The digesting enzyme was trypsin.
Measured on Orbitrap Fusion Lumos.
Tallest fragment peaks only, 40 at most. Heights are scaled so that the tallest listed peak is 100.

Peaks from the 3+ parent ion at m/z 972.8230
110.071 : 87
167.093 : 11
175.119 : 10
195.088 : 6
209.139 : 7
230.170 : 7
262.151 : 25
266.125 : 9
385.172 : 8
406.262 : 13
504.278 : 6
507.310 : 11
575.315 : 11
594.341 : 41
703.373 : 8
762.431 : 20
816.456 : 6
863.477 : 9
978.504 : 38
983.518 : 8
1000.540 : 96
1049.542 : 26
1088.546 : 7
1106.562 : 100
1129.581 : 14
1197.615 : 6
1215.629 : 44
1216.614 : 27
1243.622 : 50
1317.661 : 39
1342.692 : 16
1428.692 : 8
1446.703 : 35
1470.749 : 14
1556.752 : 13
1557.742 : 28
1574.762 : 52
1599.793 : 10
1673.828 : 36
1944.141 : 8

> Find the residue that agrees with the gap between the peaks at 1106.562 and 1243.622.
A difference of 137.060 is observed; it matches histidine (H), residue mass 137.059.

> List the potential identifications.
[TMTpro]-TTSPATDAGHVQETSEPSLQALESR
Confidence: very high

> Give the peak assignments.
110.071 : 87 imm H
167.093 : 11 int(GH-CO)
175.119 : 10 y1
195.088 : 6 int(GH)
209.139 : 7 n/a
230.170 : 7 n/a
262.151 : 25 y2
266.125 : 9 int(AGH)
385.172 : 8 int(PATD)
406.262 : 13 b1
504.278 : 6 y4
507.310 : 11 b2
575.315 : 11 y5
594.341 : 41 b3
703.373 : 8 y6
762.431 : 20 b5
816.456 : 6 y7
863.477 : 9 b6
978.504 : 38 b7
983.518 : 8 y9-NH3
1000.540 : 96 y9
1049.542 : 26 b8
1088.546 : 7 b9-H2O
1106.562 : 100 b9
1129.581 : 14 y10
1197.615 : 6 n/a
1215.629 : 44 a10
1216.614 : 27 y11
1243.622 : 50 b10
1317.661 : 39 y12
1342.692 : 16 b11
1428.692 : 8 y13-H2O
1446.703 : 35 y13
1470.749 : 14 b12
1556.752 : 13 y14-H2O
1557.742 : 28 y14-NH3
1574.762 : 52 y14
1599.793 : 10 b13
1673.828 : 36 y15
1944.141 : 8 n/a